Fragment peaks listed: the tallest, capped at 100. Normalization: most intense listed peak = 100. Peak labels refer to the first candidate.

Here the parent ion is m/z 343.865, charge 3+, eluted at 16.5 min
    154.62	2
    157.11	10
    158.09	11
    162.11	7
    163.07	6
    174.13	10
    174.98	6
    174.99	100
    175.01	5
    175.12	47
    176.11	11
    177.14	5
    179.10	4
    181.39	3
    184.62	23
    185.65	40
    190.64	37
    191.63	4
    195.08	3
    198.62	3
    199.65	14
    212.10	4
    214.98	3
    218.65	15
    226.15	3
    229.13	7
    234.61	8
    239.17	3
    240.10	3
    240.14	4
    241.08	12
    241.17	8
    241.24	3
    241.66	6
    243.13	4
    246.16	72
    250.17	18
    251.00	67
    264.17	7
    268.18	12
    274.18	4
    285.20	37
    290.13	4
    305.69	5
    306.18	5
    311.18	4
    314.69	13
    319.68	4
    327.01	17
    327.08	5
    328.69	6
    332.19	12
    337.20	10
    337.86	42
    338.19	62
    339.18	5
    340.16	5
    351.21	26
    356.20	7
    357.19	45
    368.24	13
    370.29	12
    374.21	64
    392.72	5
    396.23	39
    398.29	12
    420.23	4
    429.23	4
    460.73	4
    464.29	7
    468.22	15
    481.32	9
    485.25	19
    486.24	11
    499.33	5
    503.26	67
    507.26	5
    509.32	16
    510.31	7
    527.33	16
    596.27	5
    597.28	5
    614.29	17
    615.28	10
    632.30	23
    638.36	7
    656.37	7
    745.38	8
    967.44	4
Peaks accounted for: 175.12 y1 +R | 246.16 y2 +A | 374.21 y3 +Q | 503.26 y4 +E | 632.30 y5 +E | 745.38 y6 +L | 285.20 b2 +RK | 398.29 b3 +L | 199.65 b3^2 | 527.33 b4 +E | 264.17 b4^2 | 656.37 b5 +E | 328.69 b5^2 | 392.72 b6^2 +Q | 157.11 y1-H2O | 158.09 y1-NH3 | 229.13 y2-NH3 | 356.20 y3-H2O | 357.19 y3-NH3 | 179.10 y3-NH3^2 | 485.25 y4-H2O | 614.29 y5-H2O | 615.28 y5-NH3 | 268.18 b2-NH3 | 190.64 b3-H2O^2 | 509.32 b4-H2O | 638.36 b5-H2O | 319.68 b5-H2O^2 | 370.29 a3 | 499.33 a4 | 337.86 precursor-H2O^3 | 338.19 precursor-NH3^3 | 243.13 internal LE
Assignment: RKLEEQAR
ID confidence: 99%
Molecular formula: C42H76N16O14
Explained intensity: 53%
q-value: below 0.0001
Protein's organism: Homo sapiens
Observed mass: 1028.573 Da
Order taken from the database: R1-K2

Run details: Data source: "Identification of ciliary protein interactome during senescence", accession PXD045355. The analysed material came from Homo sapiens. The sample: strain: RPTEC/TERT1; material: renal proximal tubular epithelial cells; genotype: APEX2 only; extract: streptavidin enrichment of biotinylated proteins. The sample was digested using trypsin. The instrument was Q Exactive.